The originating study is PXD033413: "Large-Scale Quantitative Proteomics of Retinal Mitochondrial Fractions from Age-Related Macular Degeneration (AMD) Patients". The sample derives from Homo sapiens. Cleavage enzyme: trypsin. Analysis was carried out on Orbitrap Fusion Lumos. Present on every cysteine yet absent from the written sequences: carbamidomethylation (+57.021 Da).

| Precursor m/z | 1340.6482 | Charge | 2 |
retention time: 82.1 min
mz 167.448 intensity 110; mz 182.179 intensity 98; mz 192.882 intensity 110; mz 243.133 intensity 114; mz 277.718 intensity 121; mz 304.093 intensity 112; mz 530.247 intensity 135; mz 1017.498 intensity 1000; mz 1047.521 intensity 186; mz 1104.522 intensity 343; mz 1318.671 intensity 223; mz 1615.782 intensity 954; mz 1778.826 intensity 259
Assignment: GELETLGTTYPAETLSPGGNATQSGTK [60%] / something unlisted [40%]
Marked peaks:
1017.498  y11
1104.522  y12
1318.671  y14
1615.782  y17
1778.826  y18
530.247  b5
243.133  int. EL